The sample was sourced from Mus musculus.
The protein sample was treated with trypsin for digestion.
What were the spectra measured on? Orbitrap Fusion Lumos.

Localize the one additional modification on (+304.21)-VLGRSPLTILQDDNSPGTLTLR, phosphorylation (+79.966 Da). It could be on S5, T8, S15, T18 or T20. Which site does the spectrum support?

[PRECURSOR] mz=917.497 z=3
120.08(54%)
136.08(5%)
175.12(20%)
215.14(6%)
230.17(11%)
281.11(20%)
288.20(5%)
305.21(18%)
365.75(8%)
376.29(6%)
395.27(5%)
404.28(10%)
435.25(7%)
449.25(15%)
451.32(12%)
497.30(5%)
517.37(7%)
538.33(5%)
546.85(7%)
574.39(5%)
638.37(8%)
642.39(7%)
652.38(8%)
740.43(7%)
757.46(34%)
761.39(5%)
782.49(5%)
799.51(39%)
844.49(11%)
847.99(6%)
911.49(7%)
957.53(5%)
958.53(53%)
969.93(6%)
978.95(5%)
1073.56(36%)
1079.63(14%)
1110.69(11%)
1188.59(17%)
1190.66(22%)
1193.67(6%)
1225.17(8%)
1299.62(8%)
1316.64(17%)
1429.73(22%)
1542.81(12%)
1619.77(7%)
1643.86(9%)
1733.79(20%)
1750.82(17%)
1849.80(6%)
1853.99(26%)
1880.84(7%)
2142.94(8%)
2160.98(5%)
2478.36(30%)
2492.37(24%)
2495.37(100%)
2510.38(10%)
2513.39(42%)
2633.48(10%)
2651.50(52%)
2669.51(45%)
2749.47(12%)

Modified at S5: (+304.21)-VLGRS(+79.97)PLTILQDDNSPGTLTLR. S5 fits b5²⁺ at 449.25, y15 at 1643.86 and y17 at 1853.99; the alternative, T8, fails to. For y9 at 958.53, y10 at 1073.56 and y17 at 1853.99, S5 gives a match and placement on S15 gives none. The signal assigned to y7 at 757.46, y9 at 958.53 and y10 at 1073.56 is compatible with S5 and not with T18.

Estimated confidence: high, 99%
What each peak is: y1 (175.12) | LT internal (215.14) | y2 (288.20) | tag ion (305.21) | b4²⁺ (365.75) | a1 (376.29) | b1 (404.28) | b5²⁺ (449.25) | b2 (517.37) | b3 (574.39) | b9-H2O²⁺ (652.38) | y7-NH3 (740.43) | y7 (757.46) | b5-H3PO4 (799.51) | y8 (844.49) | b13-H3PO4²⁺ (847.99) | precursor-H2O³⁺ (911.49) | y9 (958.53) | y10 (1073.56) | b8-H3PO4 (1110.69) | y11 (1188.59) | b8-H2O (1190.66) | y12-NH3 (1299.62) | y12 (1316.64) | y13 (1429.73) | y14 (1542.81) | y15 (1643.86) | y17 (1853.99)